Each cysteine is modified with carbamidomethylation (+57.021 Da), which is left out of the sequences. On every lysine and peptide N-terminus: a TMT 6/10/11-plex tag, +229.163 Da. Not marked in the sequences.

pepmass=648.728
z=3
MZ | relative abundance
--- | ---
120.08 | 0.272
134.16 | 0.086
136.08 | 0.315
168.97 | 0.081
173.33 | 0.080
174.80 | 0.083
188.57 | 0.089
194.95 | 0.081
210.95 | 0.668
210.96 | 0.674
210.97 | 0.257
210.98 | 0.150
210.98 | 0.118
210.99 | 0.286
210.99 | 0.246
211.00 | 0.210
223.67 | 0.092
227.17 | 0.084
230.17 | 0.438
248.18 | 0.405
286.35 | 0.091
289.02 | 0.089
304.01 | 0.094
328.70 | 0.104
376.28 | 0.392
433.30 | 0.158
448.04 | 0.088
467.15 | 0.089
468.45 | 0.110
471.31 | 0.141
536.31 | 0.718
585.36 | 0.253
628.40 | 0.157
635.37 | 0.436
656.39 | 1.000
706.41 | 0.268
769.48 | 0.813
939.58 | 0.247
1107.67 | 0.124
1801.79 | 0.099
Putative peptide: LGANAILGVSLAVCK, 99%
Mods: only the fixed ones | Chemical formula: C81[13C]8H156N20[15N]2O23S | Calculated mass: 1943.1643 Da | Share of listed intensity explained: 50% | Backbone bonds with an ion: 9 of 14 | Measured neutral mass: 1943.162 Da | Stretches of unproven order: L1-A3, L7-G8, V9-L11
Assignments:
internal IL: 227.17
whole tag: 230.17
y1: 376.28
b3: 471.31
y2: 536.31
b4: 585.36
a5: 628.40
y3: 635.37
b5: 656.39
y4: 706.41
b6: 769.48
b8: 939.58
b10-H2O: 1107.67

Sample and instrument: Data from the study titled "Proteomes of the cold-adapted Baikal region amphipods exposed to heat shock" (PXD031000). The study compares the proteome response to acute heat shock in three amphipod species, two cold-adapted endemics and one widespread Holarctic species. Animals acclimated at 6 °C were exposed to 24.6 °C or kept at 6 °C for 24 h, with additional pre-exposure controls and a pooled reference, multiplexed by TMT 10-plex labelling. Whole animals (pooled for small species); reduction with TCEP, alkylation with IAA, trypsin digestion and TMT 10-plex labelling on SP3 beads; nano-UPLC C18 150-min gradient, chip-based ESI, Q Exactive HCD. Conditions of this sample: organism: Eulimnogammarus cyaneus; material: whole body; mixed conditions: heat shock (24.6 °C, 24 h), control 6 °C before and after exposition, pooled reference. Cleavage enzyme: trypsin. The mass spectrometer used for acquisition was Q Exactive. Fragment m/z values are singly charged equivalents where a charge could be assigned, and as recorded otherwise.